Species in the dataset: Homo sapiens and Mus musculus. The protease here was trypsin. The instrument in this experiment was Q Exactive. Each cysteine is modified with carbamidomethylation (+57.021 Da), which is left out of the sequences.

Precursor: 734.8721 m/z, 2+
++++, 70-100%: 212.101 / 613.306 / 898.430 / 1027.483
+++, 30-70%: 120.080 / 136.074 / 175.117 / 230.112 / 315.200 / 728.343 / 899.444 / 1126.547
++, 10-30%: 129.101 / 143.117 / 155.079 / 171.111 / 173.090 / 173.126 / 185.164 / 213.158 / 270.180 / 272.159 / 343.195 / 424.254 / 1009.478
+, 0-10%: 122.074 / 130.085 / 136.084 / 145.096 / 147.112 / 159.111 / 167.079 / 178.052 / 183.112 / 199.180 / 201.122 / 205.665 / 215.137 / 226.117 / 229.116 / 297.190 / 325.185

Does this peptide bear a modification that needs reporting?
None to report.

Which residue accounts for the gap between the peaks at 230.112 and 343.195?
The interval measures 113.083 and matches leucine or isoleucine (L/I), residue mass 113.084.

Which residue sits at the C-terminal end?
Arginine, R.

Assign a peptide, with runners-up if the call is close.
  ATGLVEGLDYQFR	0.99

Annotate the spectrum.
120.08 = imm. F, 136.07 = imm. Y, 143.12 = internal GL-CO, 145.10 = a2, 155.08 = b2-H2O, 171.11 = internal GL, 173.09 = b2, 175.12 = y1, 185.16 = internal LV-CO, 201.12 = internal VE-CO, 212.10 = b3-H2O, 213.16 = internal LV, 229.12 = internal VE, 230.11 = b3, 270.18 = internal GLV, 272.16 = internal TGL, 315.20 = a4, 325.19 = b4-H2O, 343.20 = b4, 424.25 = b5-H2O, 613.31 = y4, 728.34 = y5, 898.43 = y7, 1009.48 = y8-H2O, 1027.48 = y8, 1126.55 = y9

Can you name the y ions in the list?
y1, y4, y5, y7, y8 and y9.

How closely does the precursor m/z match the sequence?
Expected m/z 734.8752; deviation -4.2 ppm.

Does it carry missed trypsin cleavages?
No.